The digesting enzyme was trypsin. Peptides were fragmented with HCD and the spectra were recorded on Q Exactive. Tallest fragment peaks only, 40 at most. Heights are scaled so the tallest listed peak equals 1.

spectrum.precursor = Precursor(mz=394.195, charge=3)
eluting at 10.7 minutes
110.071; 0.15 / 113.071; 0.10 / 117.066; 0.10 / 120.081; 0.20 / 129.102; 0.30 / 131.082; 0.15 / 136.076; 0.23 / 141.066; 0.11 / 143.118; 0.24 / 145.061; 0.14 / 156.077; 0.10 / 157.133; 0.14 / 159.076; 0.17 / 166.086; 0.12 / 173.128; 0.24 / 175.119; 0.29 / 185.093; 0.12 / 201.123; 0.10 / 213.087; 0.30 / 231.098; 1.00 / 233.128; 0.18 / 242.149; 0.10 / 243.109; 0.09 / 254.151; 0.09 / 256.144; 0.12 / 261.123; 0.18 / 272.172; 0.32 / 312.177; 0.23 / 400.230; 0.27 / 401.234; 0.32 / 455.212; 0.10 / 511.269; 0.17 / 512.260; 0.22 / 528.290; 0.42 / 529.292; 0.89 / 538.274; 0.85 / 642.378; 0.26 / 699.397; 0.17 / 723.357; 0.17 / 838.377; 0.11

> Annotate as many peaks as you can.
* 175.119 = y1 +R
* 312.177 = y2 +H
* 538.274 = y4 +PE
* 723.357 = y6 +GQ
* 838.377 = y7 +D
* 455.212 = y8^2 +A
* 159.076 = b2 +AS
* 141.066 = b2-H2O
* 254.151 = b3-H2O
* 131.082 = a2
* 110.071 = H immonium

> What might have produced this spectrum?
{"ASLADGQPEHR": "99%"}

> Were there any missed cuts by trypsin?
There are none.

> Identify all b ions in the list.
b2.

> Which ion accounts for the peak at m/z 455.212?
What appears at m/z 455.212 is y8^2, namely the last 8 residues (ADGQPEHR), charge 2+.

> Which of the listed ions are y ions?
y1, y2, y4, y6, y7 and y8.